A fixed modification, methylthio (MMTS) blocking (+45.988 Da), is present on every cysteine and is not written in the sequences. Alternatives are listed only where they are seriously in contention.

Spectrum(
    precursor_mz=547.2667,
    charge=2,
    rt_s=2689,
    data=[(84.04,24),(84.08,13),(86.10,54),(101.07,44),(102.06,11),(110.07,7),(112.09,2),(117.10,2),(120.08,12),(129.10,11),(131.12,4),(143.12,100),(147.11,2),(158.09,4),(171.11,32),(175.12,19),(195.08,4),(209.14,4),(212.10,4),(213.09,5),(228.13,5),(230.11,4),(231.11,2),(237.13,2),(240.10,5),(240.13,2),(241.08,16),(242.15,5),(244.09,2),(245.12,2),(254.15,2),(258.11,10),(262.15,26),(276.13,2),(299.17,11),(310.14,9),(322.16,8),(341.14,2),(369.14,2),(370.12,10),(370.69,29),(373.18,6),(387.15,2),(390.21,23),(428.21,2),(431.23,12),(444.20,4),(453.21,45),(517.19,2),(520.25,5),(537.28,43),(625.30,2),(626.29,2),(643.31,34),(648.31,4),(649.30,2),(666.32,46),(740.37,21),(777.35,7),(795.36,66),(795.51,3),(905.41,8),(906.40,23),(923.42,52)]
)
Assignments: 84.04 (immonium E-H2O) | 101.07 (immonium Q) | 102.06 (immonium E) | 112.09 (immonium R-NH3) | 120.08 (immonium F) | 143.12 (a2) | 158.09 (y1-NH3) | 171.11 (b2) | 175.12 (y1) | 228.13 (VQ internal) | 230.11 (QE-CO internal) | 240.10 (QE-H2O internal) | 245.12 (y2-NH3) | 258.11 (QE internal) | 262.15 (y2) | 276.13 (FQ internal) | 299.17 (b3) | 369.14 (QEE-H2O internal) | 373.18 (y3-NH3) | 387.15 (QEE internal) | 390.21 (y3) | 428.21 (b4) | 453.21 (y7-H2O++) | 520.25 (y4-NH3) | 537.28 (y4) | 648.31 (y5-H2O) | 666.32 (y5) | 777.35 (y6-H2O) | 795.36 (y6) | 905.41 (y7-H2O) | 906.40 (y7-NH3) | 923.42 (y7)
Suggested sequence: AVQEEFQSR
Estimated probability: 99%
Modifications: none
Elemental formula: C46H72N14O17
Calculated mass: 1092.5200 Da
Matched intensity: 70%
Backbone bonds with an ion: 7 of 8
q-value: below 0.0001
Organism: Saccharomyces cerevisiae
Stretches of unproven order: A1-V2

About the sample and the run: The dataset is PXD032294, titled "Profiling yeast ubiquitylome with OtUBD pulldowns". Source species: Saccharomyces cerevisiae. Sample details: material: whole cell lysate, affinity pulldown eluate; medium: YPD; time: mid-exponential phase. Cleaved with trypsin. Acquisition instrument: Q Exactive.